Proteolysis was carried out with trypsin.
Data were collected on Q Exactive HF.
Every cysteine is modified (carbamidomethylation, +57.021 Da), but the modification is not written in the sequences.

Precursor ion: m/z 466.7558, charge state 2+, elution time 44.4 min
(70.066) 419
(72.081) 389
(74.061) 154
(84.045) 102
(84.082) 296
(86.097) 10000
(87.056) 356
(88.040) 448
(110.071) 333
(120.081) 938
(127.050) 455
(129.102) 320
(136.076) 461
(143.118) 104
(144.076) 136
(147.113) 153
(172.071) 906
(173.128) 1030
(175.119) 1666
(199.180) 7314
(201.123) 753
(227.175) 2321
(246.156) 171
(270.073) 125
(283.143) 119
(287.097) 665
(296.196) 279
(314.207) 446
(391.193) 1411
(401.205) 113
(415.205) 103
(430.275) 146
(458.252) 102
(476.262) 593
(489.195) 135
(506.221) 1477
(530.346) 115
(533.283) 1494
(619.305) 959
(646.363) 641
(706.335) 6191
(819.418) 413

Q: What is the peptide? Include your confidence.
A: LLSLDTDR, probability 99%

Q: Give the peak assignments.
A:
m/z 74.061: Imm-T
m/z 86.097: Imm-L/I
m/z 88.040: Imm-D
m/z 173.128: LS-CO internal
m/z 175.119: y1
m/z 199.180: a2
m/z 201.123: LS internal
m/z 227.175: b2
m/z 296.196: b3-H2O
m/z 314.207: b3
m/z 391.193: y3
m/z 401.205: y7-H2O(2+)
m/z 489.195: y4-NH3
m/z 506.221: y4
m/z 619.305: y5
m/z 706.335: y6
m/z 819.418: y7